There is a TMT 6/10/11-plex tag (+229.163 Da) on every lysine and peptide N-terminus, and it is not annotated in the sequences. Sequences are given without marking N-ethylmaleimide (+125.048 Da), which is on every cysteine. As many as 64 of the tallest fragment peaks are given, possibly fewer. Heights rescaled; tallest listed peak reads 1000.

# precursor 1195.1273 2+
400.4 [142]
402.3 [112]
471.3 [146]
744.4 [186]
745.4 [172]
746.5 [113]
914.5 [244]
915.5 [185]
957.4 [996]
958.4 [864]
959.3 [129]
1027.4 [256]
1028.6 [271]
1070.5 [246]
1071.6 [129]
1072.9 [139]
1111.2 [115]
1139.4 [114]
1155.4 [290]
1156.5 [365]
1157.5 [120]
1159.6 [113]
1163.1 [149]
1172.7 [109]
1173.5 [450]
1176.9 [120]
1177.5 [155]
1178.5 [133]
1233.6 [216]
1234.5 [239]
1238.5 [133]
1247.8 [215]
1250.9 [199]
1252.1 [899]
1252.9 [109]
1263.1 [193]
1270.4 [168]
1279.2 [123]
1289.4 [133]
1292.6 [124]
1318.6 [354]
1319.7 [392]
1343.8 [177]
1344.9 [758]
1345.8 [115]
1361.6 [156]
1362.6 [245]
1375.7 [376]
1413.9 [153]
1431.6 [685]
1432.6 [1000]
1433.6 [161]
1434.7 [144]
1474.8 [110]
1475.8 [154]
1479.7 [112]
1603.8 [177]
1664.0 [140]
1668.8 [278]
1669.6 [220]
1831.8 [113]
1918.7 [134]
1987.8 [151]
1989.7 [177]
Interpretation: VAASCGAIQ[Deamidated]YIPTELDQVR (90%)
Chemical formula: C102[13C]4H170N25[15N]O34S | Calculated mass: 2388.2198 Da | Precursor mass error: +8.5 ppm | Explained intensity: 37% | From protein: Eukaryotic translation initiation factor 3 subunit M (Eif3m, Q99JX4) | Protein positions: 130-148 | Species: Mus musculus | Observed mass: 2388.240 Da | Order not shown by the fragments: V1-A2, G6-A7, P12-D16, Q17-R19
Peak labels:
b2	400.4
y3	402.3
b3	471.3
b7	914.5
y8	957.4
b8	1027.4
y9	1070.5
y9 isotope	1071.6
b9-NH3	1139.4
b9	1156.5
b9 isotope	1157.5
y10	1233.6
b10	1319.7
y11	1362.6
b11	1432.6
b11 isotope	1433.6
y12	1475.8
y14	1603.8
y15	1831.8
y16	1918.7
b16	1987.8
y17	1989.7

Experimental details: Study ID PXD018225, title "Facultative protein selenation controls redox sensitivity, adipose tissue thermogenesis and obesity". Organism: Mus musculus. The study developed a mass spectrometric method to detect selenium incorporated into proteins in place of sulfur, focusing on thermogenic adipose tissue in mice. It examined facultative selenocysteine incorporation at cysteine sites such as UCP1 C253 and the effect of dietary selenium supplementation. Proteolytic enzyme: trypsin. Fragmentation by CID; spectra measured on LTQ Orbitrap Velos. Expect fragment mass errors of up to 0.5 m/z.